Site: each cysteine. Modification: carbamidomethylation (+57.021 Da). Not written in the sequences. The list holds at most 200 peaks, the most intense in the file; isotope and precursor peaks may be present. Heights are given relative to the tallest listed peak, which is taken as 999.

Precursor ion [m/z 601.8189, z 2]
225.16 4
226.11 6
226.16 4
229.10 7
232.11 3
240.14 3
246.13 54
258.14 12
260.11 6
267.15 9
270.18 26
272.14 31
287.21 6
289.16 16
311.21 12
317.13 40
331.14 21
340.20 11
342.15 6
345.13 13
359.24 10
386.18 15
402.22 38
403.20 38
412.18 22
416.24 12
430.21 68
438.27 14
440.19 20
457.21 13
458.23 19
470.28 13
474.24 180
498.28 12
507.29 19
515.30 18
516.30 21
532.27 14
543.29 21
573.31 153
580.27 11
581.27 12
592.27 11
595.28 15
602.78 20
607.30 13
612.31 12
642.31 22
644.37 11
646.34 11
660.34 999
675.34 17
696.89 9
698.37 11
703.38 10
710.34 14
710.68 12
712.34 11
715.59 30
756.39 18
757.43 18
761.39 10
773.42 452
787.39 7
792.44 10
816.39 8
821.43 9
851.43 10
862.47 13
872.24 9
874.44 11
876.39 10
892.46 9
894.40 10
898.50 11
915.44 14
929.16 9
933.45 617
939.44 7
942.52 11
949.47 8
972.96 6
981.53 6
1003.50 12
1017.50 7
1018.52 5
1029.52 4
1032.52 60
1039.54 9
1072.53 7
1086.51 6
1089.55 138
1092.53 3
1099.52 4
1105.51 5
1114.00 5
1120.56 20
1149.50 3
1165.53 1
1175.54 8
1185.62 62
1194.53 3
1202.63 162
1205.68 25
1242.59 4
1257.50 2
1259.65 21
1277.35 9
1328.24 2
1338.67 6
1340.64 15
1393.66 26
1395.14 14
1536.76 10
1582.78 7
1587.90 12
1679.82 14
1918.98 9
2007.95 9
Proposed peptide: IGVCISVANNR [probable]
Modifications: only the fixed ones
Theoretical neutral mass: 1201.6237 Da
Precursor mass error: -0.4 ppm
Explained intensity: 74%
Cleavages seen: 9 of 10
Neutral mass: 1201.623 Da
Cleavage: one end was not made by the enzyme
Residues whose order the peaks leave open: N10-R11
Marked peaks:
y2 +NR: 289.16
y3 +N: 403.20
y4 +A: 474.24
y5 +V: 573.31
y6 +S: 660.34
y7 +I: 773.42
y8 +C: 933.45
y9 +V: 1032.52
y10 +G: 1089.55
b3 +IGV: 270.18
b4 +C: 430.21
b5 +I: 543.29
y2-NH3: 272.14
y3-NH3: 386.18
y4-NH3: 457.21
y7-NH3: 756.39
y8-H2O^2+: 458.23
b6-H2O: 612.31
a4: 402.22
a5: 515.30
p: 1202.63
internal VC: 260.11
internal GVC: 317.13

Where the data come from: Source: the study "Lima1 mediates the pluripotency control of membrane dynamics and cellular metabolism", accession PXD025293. The sample derives from Mus musculus. The digestion used trypsin. The data come from timsTOF Pro. Processing: isotope clusters collapsed and converted to charge 1; other peaks left as measured.